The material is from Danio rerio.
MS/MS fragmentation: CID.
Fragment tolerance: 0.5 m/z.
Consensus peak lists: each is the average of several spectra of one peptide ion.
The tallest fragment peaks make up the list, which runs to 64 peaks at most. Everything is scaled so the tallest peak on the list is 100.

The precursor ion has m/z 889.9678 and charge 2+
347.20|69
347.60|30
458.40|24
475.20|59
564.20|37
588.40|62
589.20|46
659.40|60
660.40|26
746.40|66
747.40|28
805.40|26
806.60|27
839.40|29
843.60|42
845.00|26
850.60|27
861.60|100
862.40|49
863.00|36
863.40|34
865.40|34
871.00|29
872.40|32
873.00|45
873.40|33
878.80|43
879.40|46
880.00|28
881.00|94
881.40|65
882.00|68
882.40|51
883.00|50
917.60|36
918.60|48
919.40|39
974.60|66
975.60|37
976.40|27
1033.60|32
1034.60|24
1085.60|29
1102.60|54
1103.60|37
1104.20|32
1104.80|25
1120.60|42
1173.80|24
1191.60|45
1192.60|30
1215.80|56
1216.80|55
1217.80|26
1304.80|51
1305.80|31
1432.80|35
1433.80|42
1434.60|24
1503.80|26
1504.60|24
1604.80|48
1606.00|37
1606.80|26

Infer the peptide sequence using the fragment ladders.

The precursor, m/z 889.9678 with charge state 2+, has neutral mass 1777.921 Da.

From the C-terminus, the y series, with water plus one proton (19.018) as its origin:
y(n) 347.20: +328.18 = unidentified residues
y(n) 475.20: +128.00 = K/Q
y(n) 588.40: +113.20 = L/I
y(n) 659.40: +71.00 = A
y(n) 746.40: +87.00 = S
y(n) 861.60: +115.20 = D
y(n) 974.60: +113.00 = L/I
y(n) 1102.60: +128.00 = K/Q
y(n) 1215.80: +113.20 = L/I
Between the last y ion and the whole peptide (MH+): 563.13 = unidentified residues

b series, N-terminal residue first, counted from a proton (1.007):
b(n) 564.20: +563.19 = unidentified residues
b(n) 805.40: +241.20 = a gap (could be K/Q + L/I, in either order)
b(n) 918.60: +113.20 = L/I
b(n) 1033.60: +115.00 = D
b(n) 1120.60: +87.00 = S
b(n) 1191.60: +71.00 = A
b(n) 1304.80: +113.20 = L/I
b(n) 1432.80: +128.00 = K/Q
b(n) 1503.80: +71.00 = A
b(n) 1604.80: +101.00 = T
The whole peptide (MH+ - H2O) lies 156.12 above the last b ion, matching R

What the steps support is [563.19]L(K/Q)LDSAL(K/Q)ATR; they leave the rest open. Mass does not tell L from I, so L stands for either.

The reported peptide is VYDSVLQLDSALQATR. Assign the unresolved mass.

563.19: VYDSV, 563.259 by calculation
The peptide's calculated mass is 1777.921 Da.

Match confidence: confident, 99%
Assignments: 347.20 is y3; 475.20 is y4; 588.40 is y5; 659.40 is y6; 746.40 is y7; 861.60 is y8; 974.60 is y9; 1102.60 is y10; 1215.80 is y11; 564.20 is b5; 805.40 is b7; 918.60 is b8; 1033.60 is b9; 1120.60 is b10; 1191.60 is b11; 1304.80 is b12; 1432.80 is b13; 1503.80 is b14; 1604.80 is b15; 1085.60 is y10-NH3; 881.00 is parent-H2O++; 660.40 is y6 isotope; 747.40 is y7 isotope; 862.40 is y8 isotope; 975.60 is y9 isotope; 1034.60 is b9 isotope; 1103.60 is y10 isotope; 1192.60 is b11 isotope; 1305.80 is b12 isotope; 1606.00 is b15 isotope